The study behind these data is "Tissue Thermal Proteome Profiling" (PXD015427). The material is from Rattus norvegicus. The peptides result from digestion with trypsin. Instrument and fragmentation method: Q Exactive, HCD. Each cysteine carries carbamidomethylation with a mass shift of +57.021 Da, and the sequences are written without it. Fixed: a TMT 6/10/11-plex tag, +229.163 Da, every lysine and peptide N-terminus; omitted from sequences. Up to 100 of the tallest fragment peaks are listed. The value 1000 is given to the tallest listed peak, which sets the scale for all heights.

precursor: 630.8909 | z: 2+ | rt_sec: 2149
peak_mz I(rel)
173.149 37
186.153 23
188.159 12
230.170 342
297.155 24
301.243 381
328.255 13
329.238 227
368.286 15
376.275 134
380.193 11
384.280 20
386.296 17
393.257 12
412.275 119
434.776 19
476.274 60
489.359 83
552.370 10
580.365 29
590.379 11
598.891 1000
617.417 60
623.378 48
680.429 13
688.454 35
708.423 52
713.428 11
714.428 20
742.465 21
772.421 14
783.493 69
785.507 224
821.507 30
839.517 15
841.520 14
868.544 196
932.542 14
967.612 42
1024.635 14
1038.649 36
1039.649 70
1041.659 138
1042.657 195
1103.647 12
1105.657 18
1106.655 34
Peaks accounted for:
m/z 376.275: y1 +K
m/z 489.359: y2 +L
m/z 617.417: y3 +Q
m/z 688.454: y4 +A
m/z 785.507: y5 +P
m/z 393.257: y5(2+)
m/z 932.542: y6 +M(+15.99)
m/z 329.238: b1 +V
m/z 476.274: b2 +M(+15.99)
m/z 772.421: b5 +PAQ
m/z 868.544: y6-CH4SO
m/z 412.275: b2-CH4SO
m/z 580.365: b4-CH4SO
m/z 708.423: b5-CH4SO
m/z 821.507: b6-CH4SO
m/z 301.243: a1
m/z 598.891: prec-CH4SO(2+)
m/z 297.155: internal PAQ
m/z 230.170: intact tag
Proposed peptides:
- VM(+15.99)PAQLK - 99%
Mass error: -0.4 ppm
Explained intensity: 76%
Backbone bonds with an ion: 6 of 6
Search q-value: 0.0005
Protein match: 26S proteasome non-ATPase regulatory subunit 1 (Psmd1, O88761)
Neutral mass: 1259.767 Da
Residues the ladder does not order: none